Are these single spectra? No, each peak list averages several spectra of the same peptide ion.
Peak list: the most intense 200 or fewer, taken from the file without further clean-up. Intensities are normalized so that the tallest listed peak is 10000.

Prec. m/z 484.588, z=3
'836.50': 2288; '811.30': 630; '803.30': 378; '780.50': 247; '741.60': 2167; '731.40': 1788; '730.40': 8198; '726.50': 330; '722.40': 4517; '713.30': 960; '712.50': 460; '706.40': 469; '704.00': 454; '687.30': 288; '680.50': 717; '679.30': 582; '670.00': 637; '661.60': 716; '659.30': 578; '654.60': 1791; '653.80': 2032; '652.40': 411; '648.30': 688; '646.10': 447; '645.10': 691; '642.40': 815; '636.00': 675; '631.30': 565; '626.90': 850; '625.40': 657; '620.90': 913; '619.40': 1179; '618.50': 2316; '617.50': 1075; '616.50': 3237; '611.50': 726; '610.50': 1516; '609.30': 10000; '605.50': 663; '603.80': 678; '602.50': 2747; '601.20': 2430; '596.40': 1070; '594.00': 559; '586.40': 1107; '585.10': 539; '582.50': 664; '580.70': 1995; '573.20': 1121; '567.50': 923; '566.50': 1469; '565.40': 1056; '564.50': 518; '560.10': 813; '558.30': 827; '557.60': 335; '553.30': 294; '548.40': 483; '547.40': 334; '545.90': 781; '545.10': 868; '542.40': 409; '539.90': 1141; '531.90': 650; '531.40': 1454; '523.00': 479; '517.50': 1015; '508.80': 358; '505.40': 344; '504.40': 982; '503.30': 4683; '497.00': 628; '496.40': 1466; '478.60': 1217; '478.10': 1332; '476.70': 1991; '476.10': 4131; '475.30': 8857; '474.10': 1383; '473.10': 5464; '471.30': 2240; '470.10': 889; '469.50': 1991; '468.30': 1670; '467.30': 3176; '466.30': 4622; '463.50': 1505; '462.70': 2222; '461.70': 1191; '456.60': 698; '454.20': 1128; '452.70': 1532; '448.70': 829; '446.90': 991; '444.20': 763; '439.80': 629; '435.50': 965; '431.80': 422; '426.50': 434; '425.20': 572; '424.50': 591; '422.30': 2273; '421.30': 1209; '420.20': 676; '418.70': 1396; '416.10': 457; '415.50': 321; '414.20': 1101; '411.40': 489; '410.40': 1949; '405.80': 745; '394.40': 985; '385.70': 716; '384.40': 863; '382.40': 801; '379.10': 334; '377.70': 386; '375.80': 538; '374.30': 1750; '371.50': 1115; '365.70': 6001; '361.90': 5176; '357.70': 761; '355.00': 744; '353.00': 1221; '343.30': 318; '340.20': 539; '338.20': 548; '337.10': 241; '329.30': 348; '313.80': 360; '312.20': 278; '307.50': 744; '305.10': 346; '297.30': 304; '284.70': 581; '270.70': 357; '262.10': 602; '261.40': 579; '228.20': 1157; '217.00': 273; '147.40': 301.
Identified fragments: 361.90 = b(6)++, 365.70 = y(6)++, 374.30 = y(3)+, 418.70 = b(7)++, 422.30 = y(7)++, 466.30 = b(8)-H2O++, 475.30 = b(8)++, 503.30 = y(4)+, 504.40 = y(4)+ isotope, 539.90 = b(9)++, 596.40 = b(10)++, 609.30 = b(5)+, 616.50 = y(5)+, 617.50 = y(5)+ isotope, 722.40 = b(6)+, 730.40 = y(6)+, 731.40 = y(6)+ isotope, 836.50 = b(7)+
Peptide call: HNEDLINIEINK [very strong]
PTMs: none; Elemental formula: C62H102N18O22; Monoisotopic mass: 1450.7416 Da; Backbone bonds with an ion: 6 of 11; Protein's organism: Schizosaccharomyces pombe; Residues whose order the peaks leave open: H1-L5, N11-K12

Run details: Sample source (organism): Schizosaccharomyces pombe. Peptides were fragmented with CID. Expect fragment mass errors of up to 0.5 m/z.